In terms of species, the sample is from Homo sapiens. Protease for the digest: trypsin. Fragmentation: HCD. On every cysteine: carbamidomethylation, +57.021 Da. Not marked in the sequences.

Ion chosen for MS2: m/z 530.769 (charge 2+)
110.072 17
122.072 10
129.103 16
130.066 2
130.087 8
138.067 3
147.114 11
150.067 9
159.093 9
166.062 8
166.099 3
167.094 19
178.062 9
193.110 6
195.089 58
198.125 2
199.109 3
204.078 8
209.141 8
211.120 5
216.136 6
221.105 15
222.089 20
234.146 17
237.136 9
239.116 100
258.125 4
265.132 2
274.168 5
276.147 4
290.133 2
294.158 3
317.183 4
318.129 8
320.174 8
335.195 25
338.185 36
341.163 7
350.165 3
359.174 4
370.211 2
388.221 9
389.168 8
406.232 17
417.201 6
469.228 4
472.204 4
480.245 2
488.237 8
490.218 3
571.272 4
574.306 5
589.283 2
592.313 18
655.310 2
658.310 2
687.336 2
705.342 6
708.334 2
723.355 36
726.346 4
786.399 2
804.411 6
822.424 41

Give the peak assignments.
147.114 = y1, 234.146 = y2, 335.195 = y3, 406.232 = y4, 592.313 = y5, 723.355 = y6, 822.424 = y7, 480.245 = y8++, 239.116 = b2, 338.185 = b3, 469.228 = b4, 655.310 = b5, 726.346 = b6, 129.103 = y1-H2O, 130.087 = y1-NH3, 216.136 = y2-H2O, 317.183 = y3-H2O, 388.221 = y4-H2O, 574.306 = y5-H2O, 705.342 = y6-H2O, 804.411 = y7-H2O, 221.105 = b2-H2O, 320.174 = b3-H2O, 708.334 = b6-H2O, 211.120 = a2, 209.141 = internal HV-CO, 237.136 = internal HV, 258.125 = internal WA, 290.133 = internal MW-CO, 318.129 = internal MW, 341.163 = internal WAT-H2O, 359.174 = internal WAT, 389.168 = internal MWA, 417.201 = internal VMW, 488.237 = internal VMWA, 490.218 = internal MWAT, 110.072 = immonium H, 159.093 = immonium W

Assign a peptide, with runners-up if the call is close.
THVMWATSK
Probability correct: 99%

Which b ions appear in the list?
b2, b3, b4, b5 and b6.

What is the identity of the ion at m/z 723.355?
For m/z 723.355, the assignment is y6: the last 6 residues (MWATSK), charge 1+.

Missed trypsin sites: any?
None were missed.